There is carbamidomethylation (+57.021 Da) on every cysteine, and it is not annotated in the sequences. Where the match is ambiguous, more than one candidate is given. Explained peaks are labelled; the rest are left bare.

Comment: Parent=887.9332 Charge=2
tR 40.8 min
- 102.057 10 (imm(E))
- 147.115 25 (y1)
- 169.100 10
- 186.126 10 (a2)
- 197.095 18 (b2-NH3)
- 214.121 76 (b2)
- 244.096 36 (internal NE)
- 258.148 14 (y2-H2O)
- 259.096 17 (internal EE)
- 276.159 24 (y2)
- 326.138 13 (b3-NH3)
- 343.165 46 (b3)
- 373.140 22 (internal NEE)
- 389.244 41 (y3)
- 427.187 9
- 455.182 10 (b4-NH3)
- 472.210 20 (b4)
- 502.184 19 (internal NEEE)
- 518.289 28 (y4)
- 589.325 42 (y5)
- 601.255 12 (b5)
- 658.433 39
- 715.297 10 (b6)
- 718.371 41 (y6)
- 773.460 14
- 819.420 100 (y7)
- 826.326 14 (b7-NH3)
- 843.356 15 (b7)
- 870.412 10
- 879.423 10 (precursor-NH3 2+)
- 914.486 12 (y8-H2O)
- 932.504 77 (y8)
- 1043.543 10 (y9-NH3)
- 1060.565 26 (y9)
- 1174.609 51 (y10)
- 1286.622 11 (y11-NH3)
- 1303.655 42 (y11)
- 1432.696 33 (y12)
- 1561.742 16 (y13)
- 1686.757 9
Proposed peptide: VNEEENQLTEAELEK
P(correct): 99%
Modifications: none | Chemical formula: C73H119N19O32 | Precursor error: +14.1 ppm | Share of listed intensity explained: 91% | Cleavages seen: 13 of 14 | Protein: UDP-N-acetylglucosamine 1-carboxyvinyltransferase (murA, A0AAW9JLJ6) | Location: 418-432 | Taxon: Carnobacterium maltaromaticum | Observed mass: 1773.852 Da

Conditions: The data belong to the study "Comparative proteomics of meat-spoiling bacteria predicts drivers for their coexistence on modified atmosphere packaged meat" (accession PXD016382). Sample conditions: material: bacterial cells; medium: meat simulation medium; time: exponential growth phase. Proteins were cut into peptides with trypsin. Run on Q Exactive HF-X, fragmented with HCD.